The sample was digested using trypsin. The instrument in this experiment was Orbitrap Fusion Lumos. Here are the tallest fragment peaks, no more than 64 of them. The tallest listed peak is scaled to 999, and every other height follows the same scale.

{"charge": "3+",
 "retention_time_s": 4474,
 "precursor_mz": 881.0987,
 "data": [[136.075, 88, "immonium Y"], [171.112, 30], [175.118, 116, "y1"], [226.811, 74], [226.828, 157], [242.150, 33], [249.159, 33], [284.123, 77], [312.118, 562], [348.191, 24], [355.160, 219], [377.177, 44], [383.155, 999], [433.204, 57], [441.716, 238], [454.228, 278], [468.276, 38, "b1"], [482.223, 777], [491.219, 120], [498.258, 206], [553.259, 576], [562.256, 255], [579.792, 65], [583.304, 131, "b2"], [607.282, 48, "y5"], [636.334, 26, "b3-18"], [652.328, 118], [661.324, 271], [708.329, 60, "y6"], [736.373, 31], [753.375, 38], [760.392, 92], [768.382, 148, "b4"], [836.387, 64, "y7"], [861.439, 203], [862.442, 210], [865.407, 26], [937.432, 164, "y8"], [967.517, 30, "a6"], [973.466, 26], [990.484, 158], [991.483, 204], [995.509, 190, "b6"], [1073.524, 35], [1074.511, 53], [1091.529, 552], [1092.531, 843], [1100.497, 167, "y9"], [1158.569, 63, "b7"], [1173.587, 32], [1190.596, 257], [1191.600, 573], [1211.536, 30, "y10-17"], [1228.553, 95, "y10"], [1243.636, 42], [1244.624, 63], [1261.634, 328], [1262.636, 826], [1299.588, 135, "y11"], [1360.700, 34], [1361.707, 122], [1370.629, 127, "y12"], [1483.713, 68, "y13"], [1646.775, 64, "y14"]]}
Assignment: [TMTpro]-YDANNIYLAAQYTQTYN[Ammonia-loss]ATR (0.70)
Neutral mass: 2640.274 Da